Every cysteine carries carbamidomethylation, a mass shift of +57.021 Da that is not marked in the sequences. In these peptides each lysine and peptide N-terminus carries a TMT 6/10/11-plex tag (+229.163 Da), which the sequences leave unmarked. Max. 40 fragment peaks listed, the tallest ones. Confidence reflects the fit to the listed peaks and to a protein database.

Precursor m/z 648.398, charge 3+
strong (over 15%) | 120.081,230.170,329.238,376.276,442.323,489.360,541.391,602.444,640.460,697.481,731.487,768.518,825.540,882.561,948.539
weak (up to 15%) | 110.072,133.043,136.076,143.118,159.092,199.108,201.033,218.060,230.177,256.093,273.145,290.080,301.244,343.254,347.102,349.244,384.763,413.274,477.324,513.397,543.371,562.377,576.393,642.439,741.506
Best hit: VLVVGAGGIGCELLK (99%)
Cleavages seen: 13 of 14; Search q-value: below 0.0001; Order not shown by the fragments: G10-C11
Fragment annotation:
m/z 133.043: Imm-C(cam)
m/z 218.060: int(GC)
m/z 230.170: intact tag
m/z 290.080: int(CE)
m/z 301.244: a1
m/z 329.238: b1
m/z 347.102: int(GCE)
m/z 376.276: y1
m/z 442.323: b2
m/z 489.360: y2
m/z 513.397: a3
m/z 541.391: b3
m/z 602.444: y3
m/z 640.460: b4
m/z 697.481: b5
m/z 731.487: y4
m/z 768.518: b6
m/z 825.540: b7
m/z 882.561: b8
m/z 948.539: y6

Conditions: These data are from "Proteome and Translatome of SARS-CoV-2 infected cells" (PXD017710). The sample comes from Homo sapiens. Conditions of this sample: run type: fraction series; material: cells; fraction: 7. Proteolytic enzyme: trypsin. Instrument and fragmentation method: Q Exactive HF, HCD.